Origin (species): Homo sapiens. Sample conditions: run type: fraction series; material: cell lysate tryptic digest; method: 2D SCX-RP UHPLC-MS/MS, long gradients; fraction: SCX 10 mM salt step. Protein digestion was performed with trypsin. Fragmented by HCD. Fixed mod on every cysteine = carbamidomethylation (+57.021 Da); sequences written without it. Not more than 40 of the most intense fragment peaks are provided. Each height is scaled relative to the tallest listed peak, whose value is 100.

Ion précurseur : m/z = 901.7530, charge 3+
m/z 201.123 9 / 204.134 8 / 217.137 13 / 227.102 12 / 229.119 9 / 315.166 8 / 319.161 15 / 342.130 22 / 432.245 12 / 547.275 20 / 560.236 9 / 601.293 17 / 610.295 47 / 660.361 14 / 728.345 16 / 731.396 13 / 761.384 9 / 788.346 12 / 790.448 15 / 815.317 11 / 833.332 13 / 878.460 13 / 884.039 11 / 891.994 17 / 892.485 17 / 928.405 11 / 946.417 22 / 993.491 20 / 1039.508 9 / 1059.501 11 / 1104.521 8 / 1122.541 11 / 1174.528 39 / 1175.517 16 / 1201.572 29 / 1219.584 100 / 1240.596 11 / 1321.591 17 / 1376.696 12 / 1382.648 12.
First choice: LMSDPDSSIIDFYPEDFAIDLN[Deamidated]GK, probability 99%
Monoisotopic mass: 2702.2309 Da
Intensity explained: 78%
Bonds covered: 15 of 23
Measured neutral mass: 2702.237 Da
Peaks accounted for:
y11: 1219.58
y11^2+: 610.30
b11: 1174.53
y11-H2O: 1201.57
internal PED: 342.13
b9: 946.42
y5: 547.28
y9: 993.49
b12: 1321.59
y11-H2O^2+: 601.29
y3: 319.16
y6: 660.36
y8: 878.46
b8: 833.33
a2: 217.14
y7: 731.40
internal PE: 227.10
y12: 1382.65
y4: 432.25
b9-H2O: 928.41
b8-H2O: 815.32
y10: 1122.54
b10: 1059.50
internal PEDFA: 560.24
internal ID: 229.12
internal SI: 201.12
y2: 204.13
y10-H2O: 1104.52